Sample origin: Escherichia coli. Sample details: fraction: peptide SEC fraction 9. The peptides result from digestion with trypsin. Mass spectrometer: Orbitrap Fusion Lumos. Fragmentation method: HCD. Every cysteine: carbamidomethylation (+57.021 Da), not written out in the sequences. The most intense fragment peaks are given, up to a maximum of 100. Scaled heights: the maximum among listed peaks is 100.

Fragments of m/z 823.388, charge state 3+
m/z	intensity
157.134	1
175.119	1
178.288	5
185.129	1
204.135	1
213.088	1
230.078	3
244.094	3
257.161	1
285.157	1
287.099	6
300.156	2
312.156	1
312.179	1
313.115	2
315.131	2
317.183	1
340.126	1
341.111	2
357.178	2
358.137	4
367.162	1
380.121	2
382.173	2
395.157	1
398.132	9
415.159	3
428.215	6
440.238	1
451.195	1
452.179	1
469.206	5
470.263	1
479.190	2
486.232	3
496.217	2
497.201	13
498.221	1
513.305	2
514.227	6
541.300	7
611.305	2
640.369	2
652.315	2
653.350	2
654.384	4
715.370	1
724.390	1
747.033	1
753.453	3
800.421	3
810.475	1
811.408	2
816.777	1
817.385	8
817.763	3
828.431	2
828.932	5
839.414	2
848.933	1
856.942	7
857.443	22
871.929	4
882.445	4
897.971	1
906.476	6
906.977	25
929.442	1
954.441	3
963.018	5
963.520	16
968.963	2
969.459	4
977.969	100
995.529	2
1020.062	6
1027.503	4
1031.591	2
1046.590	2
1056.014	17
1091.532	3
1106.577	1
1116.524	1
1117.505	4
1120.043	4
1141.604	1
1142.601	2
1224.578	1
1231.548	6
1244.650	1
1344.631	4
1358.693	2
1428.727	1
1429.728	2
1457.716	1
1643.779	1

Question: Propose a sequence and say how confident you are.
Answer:
* DNGAGVPDVGELLNYDADNVQHR	0.98

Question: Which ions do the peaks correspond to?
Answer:
- 175.119: y1
- 312.179: y2
- 440.238: y3
- 653.350: y5
- 839.414: y7
- 954.441: y8
- 1117.505: y9
- 1231.548: y10
- 1344.631: y11
- 1457.716: y12
- 1643.779: y14
- 871.929: y15^2+
- 929.442: y16^2+
- 977.969: y17^2+
- 1027.503: y18^2+
- 1056.014: y19^2+
- 1091.532: y20^2+
- 1120.043: y21^2+
- 747.033: y21^3+
- 230.078: b2
- 287.099: b3
- 358.137: b4
- 415.159: b5
- 514.227: b6
- 469.206: y8-NH3^2+
- 968.963: y17-H2O^2+
- 969.459: y17-NH3^2+
- 340.126: b4-H2O
- 341.111: b4-NH3
- 398.132: b5-NH3
- 496.217: b6-H2O
- 497.201: b6-NH3
- 486.232: a6
- 817.385: precursor-H2O^3+
- 213.088: internal-PD
- 285.157: internal-GAGV
- 312.156: internal-VPD
- 470.263: internal-ELLN
- 498.221: internal-PDVGE
- 611.305: internal-PDVGEL
Apparently also in the isolation window: IADQLIVGGGIANTFIAAQGHDVGK (3+, m/z 822.45): b2 185.129, y2 204.135, b3 300.156, b4 428.215, b5 541.300, b6 654.384, b7 753.453, b8 810.475, y8 811.408, y9 882.445, y10 995.529, y11 1142.601, y14 1428.727